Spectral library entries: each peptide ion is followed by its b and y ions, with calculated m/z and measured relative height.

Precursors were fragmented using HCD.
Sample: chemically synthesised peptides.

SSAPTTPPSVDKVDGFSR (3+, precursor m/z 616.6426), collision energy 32
175.07 4 b2
404.72 1 y7 2+
462.23 1 y8 2+
466.24 10 y4
511.77 1 y9 2+
555.28 2 y10 2+
581.27 7 y5
603.81 19 y11 2+
652.34 100 y12 2+
680.34 5 y6
702.86 21 y13 2+
753.38 8 y14 2+
801.91 15 y15 2+
808.43 4 y7
837.43 2 y16 2+
923.46 4 y8
1022.53 1 y9
1109.56 3 y10
1206.61 8 y11
1303.66 6 y12

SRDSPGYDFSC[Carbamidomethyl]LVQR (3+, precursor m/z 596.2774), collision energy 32
175.12 24 y1
244.14 2 b2
258.17 1 y4 2+
272.13 2 b5 2+
300.64 3 b6 2+
303.18 30 y2
338.18 8 y5 2+
359.17 4 b3
381.70 4 y6 2+
382.17 8 b7 2+
402.25 46 y3
439.69 14 b8 2+
446.20 19 b4
455.23 3 y7 2+
513.22 13 b9 2+
515.33 44 y4
556.74 5 b10 2+
600.27 58 b6
671.32 5 y11 2+
675.36 76 y5
693.29 2 b12 2+
762.39 89 y6
878.36 100 b8
909.46 26 y7
1024.49 18 y8
1112.46 5 b10
1272.49 4 b11
1385.58 2 b12

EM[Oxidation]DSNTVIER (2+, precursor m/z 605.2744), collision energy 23
175.12 18 y1
277.09 14 b2
304.16 52 y2
392.11 2 b3
417.25 100 y3
467.24 1 y8 2+
479.14 1 b4
516.31 35 y4
540.75 6 y9 2+
593.19 1 b5
617.36 36 y5
694.23 2 b6
731.40 22 y6
793.30 2 b7
818.44 13 y7
933.46 31 y8

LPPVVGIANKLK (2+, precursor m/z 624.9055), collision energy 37
147.11 15 y1
211.14 42 b2
260.20 14 y2
308.20 10 b3
388.29 8 y3
407.27 6 b4
421.78 4 y8 2+
471.31 2 y9 2+
495.31 11 b10 2+
502.33 13 y4
506.33 3 b5
519.84 30 y10 2+
563.36 10 b6
568.36 100 y11 2+
573.37 23 y5
686.46 6 y6
743.48 44 y7
842.55 42 y8
941.61 14 y9
989.61 4 b10
1038.67 94 y10

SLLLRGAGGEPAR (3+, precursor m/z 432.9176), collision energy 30
172.11 3 y3 2+
175.12 6 y1
201.12 9 b2
343.21 12 y3
435.73 3 y9 2+
492.27 23 y10 2+
548.81 100 y11 2+
586.29 3 y6
605.36 4 y12 2+
714.35 4 y8

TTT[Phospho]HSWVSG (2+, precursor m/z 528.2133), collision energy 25
163.07 100 y2
262.14 10 y3
397.65 13 b6 2+
447.18 11 b7 2+
490.70 21 b8 2+
608.21 4 b5
794.29 39 b6
893.36 93 b7

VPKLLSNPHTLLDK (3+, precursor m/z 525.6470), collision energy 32
147.11 37 y1
197.13 23 b2
262.14 26 y2
325.22 11 b3
363.71 9 y6 2+
375.22 17 y3
412.24 49 y7 2+
438.31 17 b4
469.26 9 y8 2+
488.31 14 y4
493.79 6 b9 2+
512.77 31 y9 2+
544.32 9 b10 2+
569.32 54 y10 2+
589.36 43 y5
600.86 6 b11 2+
625.86 100 y11 2+
689.91 89 y12 2+
714.91 9 b13 2+
726.41 17 y6
738.43 49 y13 2+
752.47 14 b7
823.47 57 y7
937.51 9 y8
1024.54 46 y9
1137.63 17 y10
1250.71 20 y11

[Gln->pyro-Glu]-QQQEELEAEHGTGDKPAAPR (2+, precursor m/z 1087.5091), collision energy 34
175.12 6 y1
240.10 17 b2
272.17 24 y2
343.21 9 y3
368.16 42 b3
414.25 4 y4
485.26 2 y10 2+
497.20 45 b4
511.30 54 y5
553.79 18 y11 2+
618.31 4 y12 2+
626.24 45 b5
639.39 100 y6
653.83 14 y13 2+
718.35 9 y14 2+
739.33 16 b6
754.42 4 y7
774.89 10 y15 2+
811.44 12 y8
839.41 7 y16 2+
868.37 9 b7
903.93 3 y17 2+
912.49 11 y9
939.41 3 b8
967.96 2 y18 2+
969.51 58 y10
1106.57 47 y11
1205.51 7 b10
1235.61 25 y12
1262.53 5 b11
1306.65 33 y13
1363.58 2 b12
1420.60 1 b13
1435.69 19 y14
1535.62 13 b14
1548.78 10 y15
1663.72 5 b15
1677.82 3 y16
1806.86 1 y17
1902.85 1 b18

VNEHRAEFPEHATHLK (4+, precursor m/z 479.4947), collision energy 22
147.11 9 y1
214.12 18 b2
260.20 2 y2
343.16 4 b3
353.70 4 y6 2+
418.70 5 b7 2+
449.55 32 b11 3+
466.75 4 y8 2+
492.24 5 b8 2+
498.30 4 y4
524.94 24 y13 3+
540.29 4 y9 2+
552.59 13 b14 3+
567.95 71 y14 3+
569.34 12 y5
590.29 10 b15 3+
605.29 32 b10 2+
605.97 100 y15 3+